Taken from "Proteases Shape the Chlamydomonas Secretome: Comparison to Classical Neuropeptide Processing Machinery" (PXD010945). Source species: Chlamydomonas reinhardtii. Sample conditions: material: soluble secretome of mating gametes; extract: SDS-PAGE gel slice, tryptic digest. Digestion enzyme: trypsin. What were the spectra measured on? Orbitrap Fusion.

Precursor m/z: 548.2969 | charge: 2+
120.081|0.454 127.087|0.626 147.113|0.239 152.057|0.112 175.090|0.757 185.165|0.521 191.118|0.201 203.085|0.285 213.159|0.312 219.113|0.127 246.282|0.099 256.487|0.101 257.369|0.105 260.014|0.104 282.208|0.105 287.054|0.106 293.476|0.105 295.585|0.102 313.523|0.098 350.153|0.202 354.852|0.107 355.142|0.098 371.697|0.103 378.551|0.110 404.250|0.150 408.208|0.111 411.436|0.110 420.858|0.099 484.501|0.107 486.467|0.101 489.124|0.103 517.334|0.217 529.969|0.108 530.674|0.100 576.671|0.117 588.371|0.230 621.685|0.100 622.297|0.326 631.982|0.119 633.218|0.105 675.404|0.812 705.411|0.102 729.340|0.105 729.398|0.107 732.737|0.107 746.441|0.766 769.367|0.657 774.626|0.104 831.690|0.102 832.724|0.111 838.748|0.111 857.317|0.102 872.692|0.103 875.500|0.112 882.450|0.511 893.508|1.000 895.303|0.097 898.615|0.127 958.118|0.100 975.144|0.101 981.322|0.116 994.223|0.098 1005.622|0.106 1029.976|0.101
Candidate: AMFASALGLSK
Reliability: high
Mods: none; Monoisotopic mass: 1094.5794 Da; Mass error: -0.2 ppm; Intensity explained: 40%; Bonds covered: 7 of 10; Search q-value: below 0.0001; Source protein: Uncharacterized protein (CHLRE_08g359600v5, A0A2K3DGF2); Residues: 422-432; Protein's organism: Chlamydomonas reinhardtii; Neutral mass: 1094.579 Da
Assignments:
- imm. F, 120.081
- y1, 147.113
- a2, 175.090
- b2, 203.085
- b3, 350.153
- y4, 404.250
- y5, 517.334
- y6, 588.371
- y7, 675.404
- y8, 746.441
- y9-H2O, 875.500
- y9, 893.508